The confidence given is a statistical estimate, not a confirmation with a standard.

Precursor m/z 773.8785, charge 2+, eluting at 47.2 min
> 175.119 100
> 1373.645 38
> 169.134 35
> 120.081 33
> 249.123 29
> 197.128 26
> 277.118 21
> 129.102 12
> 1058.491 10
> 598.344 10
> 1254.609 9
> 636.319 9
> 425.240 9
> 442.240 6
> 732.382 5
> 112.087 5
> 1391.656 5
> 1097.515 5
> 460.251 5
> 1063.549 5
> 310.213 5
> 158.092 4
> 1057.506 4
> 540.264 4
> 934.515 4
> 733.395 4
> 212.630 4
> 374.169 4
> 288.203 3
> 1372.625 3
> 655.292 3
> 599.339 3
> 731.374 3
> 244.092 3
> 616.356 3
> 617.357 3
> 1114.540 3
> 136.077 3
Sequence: FEPVLDDDRGIDR
Chance of being right: 0.35
Other contenders: FEPVIDDDRGLDR (0.30); FEPVLDDDRGLDR (0.30)
These differ only by I and L, which have the same mass.
Measured neutral mass: 1545.742 Da
Annotated peaks (top candidate): 112.09 [immonium R-17], 120.08 [immonium F], 158.09 [y1-17], 169.13 [PV-28 internal], 175.12 [y1], 197.13 [PV internal], 249.12 [a2], 277.12 [b2], 310.21 [PVL internal], 374.17 [b3], 425.24 [PVLD internal], 442.24 [y4-18], 460.25 [y4], 540.26 [PVLDD internal], 598.34 [y5-18], 616.36 [y5], 655.29 [PVLDDD internal], 731.37 [y6], 1057.51 [y9-17], 1372.63 [b12]

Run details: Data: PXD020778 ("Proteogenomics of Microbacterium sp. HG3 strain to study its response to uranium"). Sample source (organism): Microbacterium sp. The sample: strain: HG3. Peptides were generated by digestion with trypsin. The mass spectrometer was Q Exactive HF.